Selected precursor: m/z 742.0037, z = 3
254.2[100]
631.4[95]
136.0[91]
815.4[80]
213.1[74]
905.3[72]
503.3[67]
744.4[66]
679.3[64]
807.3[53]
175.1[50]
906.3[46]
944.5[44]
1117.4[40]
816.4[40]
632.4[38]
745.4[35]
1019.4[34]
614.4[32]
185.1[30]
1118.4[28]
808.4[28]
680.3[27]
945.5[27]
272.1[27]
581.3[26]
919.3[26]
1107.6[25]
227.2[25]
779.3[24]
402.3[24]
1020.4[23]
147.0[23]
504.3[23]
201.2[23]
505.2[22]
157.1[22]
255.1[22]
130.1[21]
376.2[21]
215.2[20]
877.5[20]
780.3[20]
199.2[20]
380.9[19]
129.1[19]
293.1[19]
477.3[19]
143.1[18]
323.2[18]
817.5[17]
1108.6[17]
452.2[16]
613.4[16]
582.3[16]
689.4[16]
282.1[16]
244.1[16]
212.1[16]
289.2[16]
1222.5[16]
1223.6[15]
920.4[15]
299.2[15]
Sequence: RPS[Phospho]EEPEPDYEAIQTLNR
ID confidence: secure, 99%
Close rivals: n/a
Modifications: phosphorylation on S3; Chemical formula: C91H143N26O37P; Calculated mass: 2222.9845 Da; Bond coverage: 13 of 17; Source protein: Phosphoprotein associated with glycosphingolipid-enriched microdomains 1 (Pag1, Q3U1F9); Protein positions: 377-394; Species: Mus musculus
Ions assigned:
a1+: 129.1
imm(Y): 136.0
y1-H2O+: 157.1
y1+: 175.1
b2+: 254.2
y2-NH3+: 272.1
y2+: 289.2
b3-H3PO4+: 323.2
y3+: 402.3
b4-H3PO4+: 452.2
y4+: 503.3
y4+ M+1: 504.3
b5-H3PO4+: 581.3
y5-H2O+: 613.4
y5-NH3+: 614.4
y5+: 631.4
y5+ M+1: 632.4
b5+: 679.3
b5+ M+1: 680.3
y6+: 744.4
y6+ M+1: 745.4
b7-H3PO4+: 807.3
b7-H3PO4+ M+1: 808.4
y7+: 815.4
y7+ M+1: 816.4
b7+: 905.3
b7+ M+1: 906.3
y8+: 944.5
y8+ M+1: 945.5
b9-H3PO4+: 1019.4
b9-H3PO4+ M+1: 1020.4
y9+: 1107.6
y9+ M+1: 1108.6
b9+: 1117.4
b9+ M+1: 1118.4
y10+: 1222.5

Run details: Biological source: Mus musculus. The experiment used Orbitrap Fusion Lumos as its mass spectrometer. Expect fragment mass errors of up to 0.5 m/z.